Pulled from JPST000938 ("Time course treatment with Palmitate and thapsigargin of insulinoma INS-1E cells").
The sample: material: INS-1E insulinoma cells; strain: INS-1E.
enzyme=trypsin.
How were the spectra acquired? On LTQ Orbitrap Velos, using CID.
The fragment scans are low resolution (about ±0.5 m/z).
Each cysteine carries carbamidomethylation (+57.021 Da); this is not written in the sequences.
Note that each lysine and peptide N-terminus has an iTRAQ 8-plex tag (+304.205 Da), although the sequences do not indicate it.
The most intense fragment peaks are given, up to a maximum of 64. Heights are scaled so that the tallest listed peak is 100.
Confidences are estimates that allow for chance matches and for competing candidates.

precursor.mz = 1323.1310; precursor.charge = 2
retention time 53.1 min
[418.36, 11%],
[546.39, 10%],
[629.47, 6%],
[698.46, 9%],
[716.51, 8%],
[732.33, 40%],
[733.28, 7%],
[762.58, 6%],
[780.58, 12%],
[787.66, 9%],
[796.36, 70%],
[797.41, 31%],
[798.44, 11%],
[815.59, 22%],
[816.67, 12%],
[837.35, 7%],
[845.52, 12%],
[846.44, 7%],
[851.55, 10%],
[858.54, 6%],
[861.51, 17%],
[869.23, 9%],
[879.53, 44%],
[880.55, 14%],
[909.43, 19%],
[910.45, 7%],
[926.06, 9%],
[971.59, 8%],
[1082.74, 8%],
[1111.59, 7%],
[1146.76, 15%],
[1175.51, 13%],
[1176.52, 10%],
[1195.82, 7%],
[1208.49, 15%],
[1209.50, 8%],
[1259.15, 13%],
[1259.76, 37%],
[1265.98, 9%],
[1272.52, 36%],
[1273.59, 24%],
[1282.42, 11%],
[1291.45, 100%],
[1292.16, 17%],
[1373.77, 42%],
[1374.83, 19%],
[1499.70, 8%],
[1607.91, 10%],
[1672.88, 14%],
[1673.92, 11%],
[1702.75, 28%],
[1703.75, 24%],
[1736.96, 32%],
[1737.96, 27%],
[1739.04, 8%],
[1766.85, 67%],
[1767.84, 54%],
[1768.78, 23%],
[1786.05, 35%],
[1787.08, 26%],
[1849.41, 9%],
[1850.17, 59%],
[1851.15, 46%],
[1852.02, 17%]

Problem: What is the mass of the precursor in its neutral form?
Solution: With 1.00728 as the proton mass, (m/z − 1.00728) × 2 = 2644.247 Da.

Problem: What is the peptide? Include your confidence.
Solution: LQM[Oxidation]SVPGILNPHEIPEEM[Oxidation]CD - almost certain

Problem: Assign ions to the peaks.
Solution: b1 = 418.36, b2 = 546.39, b4-H2O = 762.58, b4 = 780.58, y6 = 796.36, y6 M+1 = 797.41, a5 = 851.55, b5-H2O = 861.51, b13^2 = 869.23, b5 = 879.53, b5 M+1 = 880.55, y7 = 909.43, y7 M+1 = 910.45, b8 = 1146.76, y9 = 1175.51, y9 M+1 = 1176.52, b9 = 1259.76, y10 = 1272.52, y10 M+1 = 1273.59, b10 = 1373.77, b10 M+1 = 1374.83, y12 = 1499.70, b12 = 1607.91, b13 = 1736.96, b13 M+1 = 1737.96, y15 = 1766.85, y15 M+1 = 1767.84, b14 = 1850.17, b14 M+1 = 1851.15

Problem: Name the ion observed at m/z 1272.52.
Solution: The signal at m/z 1272.52 is annotated y10: the last 10 residues (PHEIPEEMCD), charge 1+.